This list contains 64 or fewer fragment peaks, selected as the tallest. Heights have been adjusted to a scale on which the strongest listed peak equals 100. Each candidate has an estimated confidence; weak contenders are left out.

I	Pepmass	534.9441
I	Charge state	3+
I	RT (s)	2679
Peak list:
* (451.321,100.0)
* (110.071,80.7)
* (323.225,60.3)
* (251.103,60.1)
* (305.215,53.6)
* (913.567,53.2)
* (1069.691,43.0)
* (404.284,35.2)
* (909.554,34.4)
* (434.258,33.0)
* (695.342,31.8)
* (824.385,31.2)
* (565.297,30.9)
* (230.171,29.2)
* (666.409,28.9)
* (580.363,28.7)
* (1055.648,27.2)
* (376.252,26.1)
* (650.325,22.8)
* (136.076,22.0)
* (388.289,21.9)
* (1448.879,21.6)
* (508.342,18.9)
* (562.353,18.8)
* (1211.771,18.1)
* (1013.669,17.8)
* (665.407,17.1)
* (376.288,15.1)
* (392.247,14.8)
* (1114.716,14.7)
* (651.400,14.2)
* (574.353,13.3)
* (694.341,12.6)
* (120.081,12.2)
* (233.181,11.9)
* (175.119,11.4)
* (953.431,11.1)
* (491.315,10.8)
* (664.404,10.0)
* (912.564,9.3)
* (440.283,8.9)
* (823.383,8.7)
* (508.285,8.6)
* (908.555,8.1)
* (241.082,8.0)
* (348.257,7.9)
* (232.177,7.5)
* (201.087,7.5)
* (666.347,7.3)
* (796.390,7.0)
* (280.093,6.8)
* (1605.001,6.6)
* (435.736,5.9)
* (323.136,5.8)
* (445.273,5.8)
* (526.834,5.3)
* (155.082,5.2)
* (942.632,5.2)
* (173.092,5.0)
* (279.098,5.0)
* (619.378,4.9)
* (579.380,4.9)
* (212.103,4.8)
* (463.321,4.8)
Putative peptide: [TMTpro]-EMEEEAEK[TMTpro]
Confidence in the match: 0.99
PTMs: a TMTpro tag on the N-terminus and a TMTpro tag on K8
Molecular formula: C55[13C]14H113N11[15N]4O25S
Error: +0.1 ppm
Explained intensity: 24%
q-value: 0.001
Measured neutral mass: 1601.810 Da
Order not fixed by the main ion series: none
Peak identities:
* 305.215 = cleaved tag
* 434.258 = b1
* 451.321 = y1
* 562.353 = y2-H2O
* 565.297 = b2
* 580.363 = y2
* 651.400 = y3
* 666.347 = a3
* 694.341 = b3
* 823.383 = b4

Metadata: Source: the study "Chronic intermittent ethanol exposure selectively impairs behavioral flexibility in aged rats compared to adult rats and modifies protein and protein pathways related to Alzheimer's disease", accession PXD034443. The sample analysed here came from Rattus norvegicus. Sample details: material: hippocampus; time: young adult (8 weeks old at start); tmt mix: ethanol gavage and water gavage rats; fraction: 4. Proteins were cut into peptides with trypsin. The data come from Q Exactive HF.